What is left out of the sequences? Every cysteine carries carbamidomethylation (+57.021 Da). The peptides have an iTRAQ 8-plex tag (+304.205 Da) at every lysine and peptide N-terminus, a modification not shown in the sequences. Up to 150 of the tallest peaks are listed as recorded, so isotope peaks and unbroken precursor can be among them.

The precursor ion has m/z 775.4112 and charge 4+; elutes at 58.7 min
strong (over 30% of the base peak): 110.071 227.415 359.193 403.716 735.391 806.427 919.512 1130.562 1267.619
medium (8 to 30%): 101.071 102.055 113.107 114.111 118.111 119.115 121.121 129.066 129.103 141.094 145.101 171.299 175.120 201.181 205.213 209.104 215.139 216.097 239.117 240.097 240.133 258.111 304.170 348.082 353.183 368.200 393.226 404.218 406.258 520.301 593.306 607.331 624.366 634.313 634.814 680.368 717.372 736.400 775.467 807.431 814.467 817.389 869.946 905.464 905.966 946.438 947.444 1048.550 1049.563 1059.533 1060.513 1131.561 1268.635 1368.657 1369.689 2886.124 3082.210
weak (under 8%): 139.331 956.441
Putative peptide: TGGSQALEQLAGSLLTHALESHAEAFR [0.99]
Mods: only the fixed ones | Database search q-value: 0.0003 | Measured neutral mass: 3097.616 Da
Matched peaks:
* 806.427 = b6
* 735.391 = b5
* 1130.562 = y10
* 919.512 = b7
* 1267.619 = y11
* 110.071 = H immonium
* 1059.533 = y9
* 1368.657 = y12
* 807.431 = b6 13C
* 1131.561 = y10 13C
* 946.438 = y8
* 817.389 = y7
* 175.120 = y1
* 520.301 = b3
* 119.115 = reporter
* 101.071 = Q immonium
* 393.226 = y3
* 114.111 = reporter
* 113.107 = reporter
* 905.966 = y17 2+ 13C
* 593.306 = y5
* 634.313 = y11 2+
* 102.055 = E immonium
* 1048.550 = b8
* 118.111 = reporter
* 121.121 = reporter
* 736.400 = b5 13C
* 209.104 = int HA
* 216.097 = int SQ
* 634.814 = y11 2+ 13C
* 607.331 = b4
* 905.464 = y17 2+
* 947.444 = y8 13C
* 406.258 = b1
* 215.139 = int LT
* 869.946 = y16 2+
* 129.066 = int AG
* 717.372 = b5-H2O

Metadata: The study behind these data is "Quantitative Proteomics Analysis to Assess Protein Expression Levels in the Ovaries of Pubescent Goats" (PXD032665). The origin of the sample is Capra hircus. Experimental condition: strain: Anhui white goat; material: ovary; itraq mix: prepubertal and pubertal ovaries. Proteolytic enzyme: trypsin. The data come from Q Exactive HF.